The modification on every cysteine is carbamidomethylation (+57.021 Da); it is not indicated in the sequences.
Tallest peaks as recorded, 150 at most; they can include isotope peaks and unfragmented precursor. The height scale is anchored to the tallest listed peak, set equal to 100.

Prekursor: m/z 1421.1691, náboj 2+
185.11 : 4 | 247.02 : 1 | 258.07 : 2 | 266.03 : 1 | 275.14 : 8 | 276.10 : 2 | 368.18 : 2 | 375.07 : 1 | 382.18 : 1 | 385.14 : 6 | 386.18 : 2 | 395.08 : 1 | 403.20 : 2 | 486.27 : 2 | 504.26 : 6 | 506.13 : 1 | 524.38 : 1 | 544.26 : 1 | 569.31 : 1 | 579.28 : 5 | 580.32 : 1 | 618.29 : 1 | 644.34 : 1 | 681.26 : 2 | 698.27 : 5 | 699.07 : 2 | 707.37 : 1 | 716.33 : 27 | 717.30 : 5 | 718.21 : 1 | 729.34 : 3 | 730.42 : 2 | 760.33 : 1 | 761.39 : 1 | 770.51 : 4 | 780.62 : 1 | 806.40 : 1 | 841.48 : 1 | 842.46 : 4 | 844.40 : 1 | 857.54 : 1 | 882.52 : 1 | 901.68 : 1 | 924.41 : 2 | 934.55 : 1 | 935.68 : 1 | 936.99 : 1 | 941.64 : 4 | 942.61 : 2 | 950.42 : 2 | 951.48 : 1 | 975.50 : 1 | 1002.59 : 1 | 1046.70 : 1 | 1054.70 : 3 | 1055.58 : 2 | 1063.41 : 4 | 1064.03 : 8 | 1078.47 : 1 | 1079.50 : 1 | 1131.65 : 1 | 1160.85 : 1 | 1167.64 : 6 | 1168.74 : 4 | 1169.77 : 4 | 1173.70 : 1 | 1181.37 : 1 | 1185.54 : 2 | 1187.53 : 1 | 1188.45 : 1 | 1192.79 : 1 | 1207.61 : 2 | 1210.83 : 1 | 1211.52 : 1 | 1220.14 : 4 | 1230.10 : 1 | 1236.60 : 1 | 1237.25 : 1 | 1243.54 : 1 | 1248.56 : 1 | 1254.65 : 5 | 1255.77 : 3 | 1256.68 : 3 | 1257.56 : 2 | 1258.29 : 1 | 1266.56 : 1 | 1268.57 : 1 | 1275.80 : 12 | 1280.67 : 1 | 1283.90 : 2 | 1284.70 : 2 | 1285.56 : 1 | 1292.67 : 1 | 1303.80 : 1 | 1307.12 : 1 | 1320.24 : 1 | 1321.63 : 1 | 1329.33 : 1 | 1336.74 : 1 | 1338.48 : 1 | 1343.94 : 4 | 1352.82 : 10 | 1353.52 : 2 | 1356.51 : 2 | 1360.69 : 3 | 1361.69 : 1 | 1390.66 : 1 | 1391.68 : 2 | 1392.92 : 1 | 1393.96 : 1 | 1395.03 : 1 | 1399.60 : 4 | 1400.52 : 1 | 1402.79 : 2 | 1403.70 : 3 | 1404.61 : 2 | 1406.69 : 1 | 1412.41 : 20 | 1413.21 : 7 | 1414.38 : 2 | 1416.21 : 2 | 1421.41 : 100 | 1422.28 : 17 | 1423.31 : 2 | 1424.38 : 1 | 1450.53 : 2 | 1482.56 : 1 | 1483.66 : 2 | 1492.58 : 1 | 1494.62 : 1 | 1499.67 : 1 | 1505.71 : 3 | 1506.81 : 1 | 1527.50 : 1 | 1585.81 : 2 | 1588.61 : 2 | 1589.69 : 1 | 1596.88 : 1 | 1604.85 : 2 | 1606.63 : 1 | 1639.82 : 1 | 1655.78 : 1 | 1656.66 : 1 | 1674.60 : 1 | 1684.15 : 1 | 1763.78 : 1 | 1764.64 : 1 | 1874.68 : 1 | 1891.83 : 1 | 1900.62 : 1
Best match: HHQTPDPHQEENHSPEVIGTWSLR(+10.01)
Conf.: almost certain, 99%
Alternative assignments: -
Modified residues: a heavy SILAC label on R24 | Molecular formula: C116[13C]6H179N35[15N]4O40 | Calculated monoisotopic mass: 2840.3254 Da | Error: -0.6 ppm | Intensity explained: 35% | Bonds covered: 16 of 23 | Protein match: Hemogen (HEMGN, Q9BXL5) | Protein positions: 12-35 | Neutral mass: 2840.324 Da | Order not fixed by the main ion series: P5-D6, P7-H8, P15-E16, G19-L23
Peak labels: 185.11 (y1+); 729.34 (y6+); 842.46 (y7+); 941.64 (y8+); 1167.64 (y10+); 1254.65 (y11+); 1391.68 (y12+); 1505.71 (y13+); 1763.78 (y15+); 1891.83 (y16+); 1063.41 (y18++); 1169.77 (y20++); 1352.82 (y23++); 275.14 (b2+); 403.20 (b3+); 504.26 (b4+); 716.33 (b6+); 950.42 (b8+); 1078.47 (b9+); 1207.61 (b10+); 1450.53 (b12+); 368.18 (y3-NH3+); 1054.70 (y18-H2O++); 385.14 (b3-H2O+); 486.27 (b4-H2O+); 698.27 (b6-H2O+); 1656.66 (b14-H2O+); 1412.41 (p-H2O++); 699.07 (b6-H2O+ isotope); 717.30 (b6+ isotope); 730.42 (y6+ isotope); 942.61 (y8+ isotope); 951.48 (b8+ isotope); 1168.74 (y10+ isotope); 1255.77 (y11+ isotope); 1506.81 (y13+ isotope); 1764.64 (y15+ isotope)

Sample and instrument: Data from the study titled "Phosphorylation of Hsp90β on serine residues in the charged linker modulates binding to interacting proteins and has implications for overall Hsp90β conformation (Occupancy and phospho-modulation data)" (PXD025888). Source species: Homo sapiens. The instrument in this experiment was Orbitrap Fusion. Expect fragment mass errors of up to 0.5 m/z.